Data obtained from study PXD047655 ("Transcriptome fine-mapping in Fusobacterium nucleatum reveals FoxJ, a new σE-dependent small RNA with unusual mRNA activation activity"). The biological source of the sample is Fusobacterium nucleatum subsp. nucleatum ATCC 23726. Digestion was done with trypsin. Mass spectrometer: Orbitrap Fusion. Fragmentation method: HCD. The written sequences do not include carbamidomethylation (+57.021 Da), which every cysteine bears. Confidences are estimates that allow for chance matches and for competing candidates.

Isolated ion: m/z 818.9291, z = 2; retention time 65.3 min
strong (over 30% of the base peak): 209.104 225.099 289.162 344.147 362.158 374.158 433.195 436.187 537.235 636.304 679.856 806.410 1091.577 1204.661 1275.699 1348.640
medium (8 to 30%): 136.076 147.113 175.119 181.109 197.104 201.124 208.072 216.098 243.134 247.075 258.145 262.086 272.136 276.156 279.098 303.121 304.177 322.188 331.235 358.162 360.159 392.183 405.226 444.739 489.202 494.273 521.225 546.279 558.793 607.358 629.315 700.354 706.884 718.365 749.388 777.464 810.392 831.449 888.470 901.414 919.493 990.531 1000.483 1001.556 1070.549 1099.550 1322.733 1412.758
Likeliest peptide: SHHALTAIGLVTCEK
Chance of being right: 0.99
Mods: only the fixed ones
Molecular formula: C70H117N21O22S
Error: +2.1 ppm
Explained intensity: 61%
Source protein: Large ribosomal subunit protein bL32 (rpmF, Q8RDX9)
Species: Fusobacterium nucleatum
Observed mass: 1635.844 Da
Order not fixed by the main ion series: S1-H2
Annotated peaks: 147.113 (y1+); 181.109 (int. HA-CO); 197.104 (a2+); 201.124 (int. VT); 209.104 (int. HA); 225.099 (b2+); 258.145 (y2-H2O+); 262.086 (int. TC); 276.156 (y2+); 322.188 (int. HAL); 344.147 (b3-H2O+); 362.158 (b3+); 433.195 (b4+); 436.187 (y3+); 444.739 (b9++); 537.235 (y4+); 546.279 (b5+); 629.315 (b6-H2O+); 636.304 (y5+); 700.354 (b7-H2O+); 706.884 (y13++); 718.365 (b7+); 749.388 (y6+); 806.410 (y7+); 831.449 (b8+); 888.470 (b9+); 919.493 (y8+); 990.531 (y9+); 1001.556 (b10+); 1091.577 (y10+); 1204.661 (y11+); 1275.699 (y12+); 1412.758 (y13+)